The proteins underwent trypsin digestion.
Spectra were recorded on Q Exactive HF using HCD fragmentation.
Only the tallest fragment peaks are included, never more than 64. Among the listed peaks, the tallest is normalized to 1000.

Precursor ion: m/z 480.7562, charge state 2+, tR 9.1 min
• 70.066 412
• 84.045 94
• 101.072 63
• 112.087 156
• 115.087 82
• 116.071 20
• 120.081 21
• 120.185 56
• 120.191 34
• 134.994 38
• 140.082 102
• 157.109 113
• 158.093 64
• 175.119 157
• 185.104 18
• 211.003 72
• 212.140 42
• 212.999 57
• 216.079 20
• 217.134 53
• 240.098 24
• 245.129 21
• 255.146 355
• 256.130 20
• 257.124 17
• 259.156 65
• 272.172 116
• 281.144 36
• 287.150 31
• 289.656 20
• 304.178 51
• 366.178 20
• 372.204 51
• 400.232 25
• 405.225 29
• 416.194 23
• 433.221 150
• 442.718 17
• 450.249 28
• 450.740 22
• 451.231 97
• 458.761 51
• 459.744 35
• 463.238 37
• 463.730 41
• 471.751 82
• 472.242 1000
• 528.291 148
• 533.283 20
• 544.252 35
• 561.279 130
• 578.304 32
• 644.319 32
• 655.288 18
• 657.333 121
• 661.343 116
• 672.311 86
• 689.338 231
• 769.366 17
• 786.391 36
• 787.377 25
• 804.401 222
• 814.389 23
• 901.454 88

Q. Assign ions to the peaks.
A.
mz,ion
175.119,y1
272.172,y2
400.232,y3
528.291,y4
657.333,y5
804.401,y6
304.178,b2
433.221,b3
561.279,b4
281.144,b4++
689.338,b5
786.391,b6
157.109,y1-H2O
158.093,y1-NH3
255.146,y2-NH3
787.377,y6-NH3
287.150,b2-NH3
416.194,b3-NH3
544.252,b4-NH3
672.311,b5-NH3
769.366,b6-NH3
405.225,a3
533.283,a4
661.343,a5
471.751,parent-H2O++
472.242,parent-NH3++
257.124,internal-QQ
70.066,immonium P
84.045,immonium E-H2O
101.072,immonium Q
112.087,immonium R-NH3
120.081,immonium F

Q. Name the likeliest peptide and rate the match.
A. RFEQQPR - 99%